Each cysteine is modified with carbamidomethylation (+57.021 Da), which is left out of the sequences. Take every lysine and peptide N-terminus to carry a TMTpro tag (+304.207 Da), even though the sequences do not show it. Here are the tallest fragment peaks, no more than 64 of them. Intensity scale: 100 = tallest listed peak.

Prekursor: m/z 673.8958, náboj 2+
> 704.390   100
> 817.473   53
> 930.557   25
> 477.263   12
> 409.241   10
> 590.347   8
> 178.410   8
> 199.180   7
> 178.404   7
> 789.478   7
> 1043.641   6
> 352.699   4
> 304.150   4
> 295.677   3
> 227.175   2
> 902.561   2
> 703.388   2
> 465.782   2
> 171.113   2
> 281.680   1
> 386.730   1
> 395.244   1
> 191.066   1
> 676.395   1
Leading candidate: GDINILLIGD
Probability correct: 0.99
Other candidates: none
Modified residues: only the fixed ones | Molecular formula: C54[13C]7H104N12[15N]2O19 | Precursor mass error: -0.5 ppm | Cleavages seen: 7 of 9 | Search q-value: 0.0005 | Protein match: DNA replication licensing factor MCM3 (MCM3, P25205) | Protein positions: 337-346 | Protein's organism: Homo sapiens | Measured neutral mass: 1345.777 Da | Stretches of unproven order: G1-D2, G9-D10
Annotation:
- 171.113: internal IG
- 191.066: y2
- 199.180: internal IL-CO
- 227.175: internal IL
- 304.150: y3
- 477.263: b2
- 590.347: b3
- 676.395: a4
- 704.390: b4
- 789.478: a5
- 817.473: b5
- 902.561: a6
- 930.557: b6
- 1043.641: b7

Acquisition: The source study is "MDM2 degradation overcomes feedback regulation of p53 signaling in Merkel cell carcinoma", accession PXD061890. The sample material stems from Homo sapiens. Digest: trypsin. Measured on Orbitrap Fusion Lumos (HCD).